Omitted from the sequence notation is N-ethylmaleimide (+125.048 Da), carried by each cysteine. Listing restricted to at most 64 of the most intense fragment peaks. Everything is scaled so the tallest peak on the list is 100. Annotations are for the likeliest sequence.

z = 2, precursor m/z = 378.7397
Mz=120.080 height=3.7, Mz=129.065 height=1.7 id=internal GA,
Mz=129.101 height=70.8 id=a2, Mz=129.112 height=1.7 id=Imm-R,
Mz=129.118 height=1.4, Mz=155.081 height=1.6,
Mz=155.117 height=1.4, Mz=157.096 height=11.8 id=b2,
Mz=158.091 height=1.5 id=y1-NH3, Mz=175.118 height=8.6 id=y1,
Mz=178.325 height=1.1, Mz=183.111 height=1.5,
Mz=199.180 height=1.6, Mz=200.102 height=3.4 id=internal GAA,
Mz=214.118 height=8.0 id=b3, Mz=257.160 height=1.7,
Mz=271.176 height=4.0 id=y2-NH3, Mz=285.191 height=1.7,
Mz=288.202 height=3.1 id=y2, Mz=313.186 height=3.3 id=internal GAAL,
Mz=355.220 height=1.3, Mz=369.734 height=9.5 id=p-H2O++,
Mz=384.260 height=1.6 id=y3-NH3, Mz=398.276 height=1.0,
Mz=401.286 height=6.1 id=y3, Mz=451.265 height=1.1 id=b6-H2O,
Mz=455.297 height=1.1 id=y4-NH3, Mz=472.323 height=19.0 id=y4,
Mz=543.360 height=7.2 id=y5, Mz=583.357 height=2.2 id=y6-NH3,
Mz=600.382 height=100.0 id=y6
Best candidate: GVGAALLR
Reliability: confident
Mods: none; Calculated mass: 755.4654 Da; Bonds covered: 6 of 7; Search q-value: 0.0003; Measured neutral mass: 755.465 Da; Order not fixed by the main ion series: G1-V2

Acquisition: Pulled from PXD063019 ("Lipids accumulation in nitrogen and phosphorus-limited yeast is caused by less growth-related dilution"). Organisms in this study: Yarrowia lipolytica and Rhodotorula toruloides. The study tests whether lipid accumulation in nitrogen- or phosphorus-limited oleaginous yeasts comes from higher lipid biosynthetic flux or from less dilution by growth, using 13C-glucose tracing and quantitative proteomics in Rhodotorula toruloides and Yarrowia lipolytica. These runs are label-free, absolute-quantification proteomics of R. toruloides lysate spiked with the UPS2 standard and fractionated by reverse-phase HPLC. Recorded for this sample: strain: IFO0880; material: cells; method: label-free data-dependent acquisition, Orbitrap Fusion Lumos. Proteins were cut into peptides with trypsin. How were the ions fragmented? By HCD.